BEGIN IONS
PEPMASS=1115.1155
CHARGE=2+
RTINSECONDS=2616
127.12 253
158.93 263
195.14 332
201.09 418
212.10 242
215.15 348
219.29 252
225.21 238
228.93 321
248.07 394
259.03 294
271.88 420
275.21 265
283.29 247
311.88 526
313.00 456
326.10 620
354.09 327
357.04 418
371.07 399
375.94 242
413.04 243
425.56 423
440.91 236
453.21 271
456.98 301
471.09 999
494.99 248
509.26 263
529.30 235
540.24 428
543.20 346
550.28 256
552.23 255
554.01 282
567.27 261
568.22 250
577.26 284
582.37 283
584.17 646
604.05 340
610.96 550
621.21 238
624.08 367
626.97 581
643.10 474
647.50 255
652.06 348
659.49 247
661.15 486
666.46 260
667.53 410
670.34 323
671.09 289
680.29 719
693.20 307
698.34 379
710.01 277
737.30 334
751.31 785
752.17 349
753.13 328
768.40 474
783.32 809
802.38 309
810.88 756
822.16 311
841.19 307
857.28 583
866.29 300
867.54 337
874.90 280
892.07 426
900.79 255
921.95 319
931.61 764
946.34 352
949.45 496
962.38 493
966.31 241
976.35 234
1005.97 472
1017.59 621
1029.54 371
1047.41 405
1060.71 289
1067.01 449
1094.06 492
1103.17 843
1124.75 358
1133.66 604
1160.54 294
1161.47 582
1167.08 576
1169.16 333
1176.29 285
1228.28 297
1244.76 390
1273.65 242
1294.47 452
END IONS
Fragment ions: {"y6": 670.34, "y7 +L": 783.32, "y9 +MD": 1029.54, "y10 +M": 1160.54, "y11 +I": 1273.65, "b2 +NN": 228.93, "b4 +EL": 471.09, "b5 +L": 584.17, "b7 +LA": 768.40, "b2-NH3": 212.10, "b4-H2O": 453.21, "b5-NH3": 567.27, "b6-NH3": 680.29, "b7-NH3": 751.31, "a2": 201.09, "b7-NH3 iso1": 752.17}
Matches:
1) NNELLLASTIMMDLPVTILK, fairly high
Molecular formula: C99H173N23O30S2
Precursor error: +0.2 ppm
Share of listed intensity explained: 19%
Protein match: Dynein heavy chain, cytoplasmic (Dhc64C, P37276)
Observed mass: 2228.216 Da

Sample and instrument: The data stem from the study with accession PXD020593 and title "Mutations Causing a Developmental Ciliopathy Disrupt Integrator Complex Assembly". Species in the dataset: Drosophila melanogaster and Homo sapiens. The protease here was trypsin. Run on Orbitrap Fusion. Fragment m/z values are accurate only to about 0.5.